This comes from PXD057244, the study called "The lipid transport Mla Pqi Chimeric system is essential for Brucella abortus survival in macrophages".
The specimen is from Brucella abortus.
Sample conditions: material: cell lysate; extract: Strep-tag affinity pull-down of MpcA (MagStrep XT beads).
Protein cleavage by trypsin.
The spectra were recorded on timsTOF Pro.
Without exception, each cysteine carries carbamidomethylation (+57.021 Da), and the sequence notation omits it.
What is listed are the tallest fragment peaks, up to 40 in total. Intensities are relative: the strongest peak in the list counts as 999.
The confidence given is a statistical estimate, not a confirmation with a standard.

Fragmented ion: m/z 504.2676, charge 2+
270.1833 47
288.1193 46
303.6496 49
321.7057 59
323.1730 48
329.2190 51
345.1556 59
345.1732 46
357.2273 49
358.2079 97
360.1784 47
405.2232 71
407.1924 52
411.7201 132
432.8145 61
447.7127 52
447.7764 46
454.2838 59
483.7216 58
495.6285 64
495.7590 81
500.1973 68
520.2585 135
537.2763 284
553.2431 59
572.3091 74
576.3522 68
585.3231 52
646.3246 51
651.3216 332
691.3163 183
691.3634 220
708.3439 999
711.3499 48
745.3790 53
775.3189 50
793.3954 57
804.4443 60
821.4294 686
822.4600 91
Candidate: SVIGNFSQR (99%)
PTMs: none
Calculated monoisotopic mass: 1006.5196 Da
Precursor mass error: +1.0 ppm
Cleavages seen: 4 of 8
Organism: Brucella abortus
Residues the ladder does not order: S1-V2, F6-R9
Fragment annotation:
- 270.1833: int(VIG)
- 495.7590: precursor-NH3++
- 520.2585: y_4-NH3
- 537.2763: y_4
- 651.3216: y_5
- 691.3163: y_6-NH3
- 708.3439: y_6
- 821.4294: y_7